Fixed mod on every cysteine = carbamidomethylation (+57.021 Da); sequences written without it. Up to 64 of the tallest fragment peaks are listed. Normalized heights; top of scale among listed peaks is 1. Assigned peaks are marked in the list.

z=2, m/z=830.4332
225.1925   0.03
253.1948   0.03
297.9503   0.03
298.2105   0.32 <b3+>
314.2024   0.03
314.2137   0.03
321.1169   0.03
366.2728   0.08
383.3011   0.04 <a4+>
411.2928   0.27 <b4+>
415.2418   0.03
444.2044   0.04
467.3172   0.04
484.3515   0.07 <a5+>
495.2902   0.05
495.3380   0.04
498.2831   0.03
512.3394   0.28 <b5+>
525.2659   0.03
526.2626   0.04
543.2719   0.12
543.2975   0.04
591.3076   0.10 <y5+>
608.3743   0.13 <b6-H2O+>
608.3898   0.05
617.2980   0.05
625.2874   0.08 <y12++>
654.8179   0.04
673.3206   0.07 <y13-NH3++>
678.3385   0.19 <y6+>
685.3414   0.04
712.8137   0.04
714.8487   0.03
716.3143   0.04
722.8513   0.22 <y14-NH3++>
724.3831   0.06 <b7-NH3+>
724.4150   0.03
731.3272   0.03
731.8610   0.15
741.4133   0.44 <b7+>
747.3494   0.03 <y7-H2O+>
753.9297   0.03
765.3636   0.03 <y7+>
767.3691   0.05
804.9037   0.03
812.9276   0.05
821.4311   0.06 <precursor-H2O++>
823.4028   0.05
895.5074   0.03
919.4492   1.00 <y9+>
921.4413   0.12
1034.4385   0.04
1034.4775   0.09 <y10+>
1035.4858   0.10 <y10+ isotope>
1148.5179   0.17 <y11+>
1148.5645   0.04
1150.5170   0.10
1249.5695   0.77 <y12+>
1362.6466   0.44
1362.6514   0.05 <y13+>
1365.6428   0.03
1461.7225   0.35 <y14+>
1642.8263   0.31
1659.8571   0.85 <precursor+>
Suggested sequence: VVVITNDPGSSSSIER
Estimated confidence: 0.99
Chemical formula: C69H118N20O27
Monoisotopic mass: 1658.8475 Da
Matched intensity: 69%
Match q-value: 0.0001
Source protein: Inositol ABC transporter, periplasmic inositol-binding protein IbpA (ibpA, A0A0H3C834)
Species: Caulobacter vibrioides
Observed mass: 1658.852 Da
Stretches of unproven order: P8-G9, S12-R16

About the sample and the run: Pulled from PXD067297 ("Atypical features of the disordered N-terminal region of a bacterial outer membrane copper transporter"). The biological material was derived from Caulobacter vibrioides NA1000. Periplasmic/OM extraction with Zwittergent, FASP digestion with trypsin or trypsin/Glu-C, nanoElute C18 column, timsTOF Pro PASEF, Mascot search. Sample details: strain: NA1000; medium: PYE. The sample was digested using trypsin. The peptides were measured on timsTOF Pro.